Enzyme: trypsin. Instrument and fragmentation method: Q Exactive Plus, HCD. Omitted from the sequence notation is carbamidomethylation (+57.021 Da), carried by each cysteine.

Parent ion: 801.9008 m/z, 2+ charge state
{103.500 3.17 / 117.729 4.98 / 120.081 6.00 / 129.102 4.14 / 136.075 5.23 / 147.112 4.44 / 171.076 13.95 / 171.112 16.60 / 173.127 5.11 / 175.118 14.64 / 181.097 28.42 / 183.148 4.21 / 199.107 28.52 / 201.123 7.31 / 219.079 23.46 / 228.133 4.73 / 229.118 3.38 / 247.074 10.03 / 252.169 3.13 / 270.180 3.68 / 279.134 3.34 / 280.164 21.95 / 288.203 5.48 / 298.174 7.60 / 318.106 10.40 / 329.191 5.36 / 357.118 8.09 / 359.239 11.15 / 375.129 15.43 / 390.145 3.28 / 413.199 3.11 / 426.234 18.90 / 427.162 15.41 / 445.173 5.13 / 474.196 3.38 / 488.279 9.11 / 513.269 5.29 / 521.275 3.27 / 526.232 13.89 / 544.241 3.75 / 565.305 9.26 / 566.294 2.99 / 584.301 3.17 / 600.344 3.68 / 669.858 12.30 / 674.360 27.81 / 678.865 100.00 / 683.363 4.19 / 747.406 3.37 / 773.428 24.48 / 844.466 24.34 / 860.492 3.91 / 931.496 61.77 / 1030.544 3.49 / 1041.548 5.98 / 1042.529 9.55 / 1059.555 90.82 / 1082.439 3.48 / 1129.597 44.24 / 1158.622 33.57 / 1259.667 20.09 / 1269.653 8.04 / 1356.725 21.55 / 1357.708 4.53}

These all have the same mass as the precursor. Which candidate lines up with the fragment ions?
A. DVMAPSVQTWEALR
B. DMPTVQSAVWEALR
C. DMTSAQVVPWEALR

The peptide is DMPTVQSAVWEALR (B).

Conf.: 0.99
Fragment ions: internal AV 171.112, internal TV-CO 173.127, y1+ 175.118, internal PT-H2O 181.097, internal PT 199.107, internal TV 201.123, a2+ 219.079, internal VQ 228.133, b2+ 247.074, internal PTV-H2O 280.164, y2+ 288.203, internal PTV 298.174, y3+ 359.239, internal PTVQ 426.234, b4-H2O+ 427.162, b4+ 445.173, y4+ 488.279, y9-H2O++ 521.275, b5-H2O+ 526.232, b5+ 544.241, internal PTVQSA 584.301, y12-H2O++ 669.858, y5+ 674.360, y12++ 678.865, y6+ 773.428, y7+ 844.466, y8+ 931.496, y9-H2O+ 1041.548, y9-NH3+ 1042.529, y9+ 1059.555, y10+ 1158.622, y11+ 1259.667, y12+ 1356.725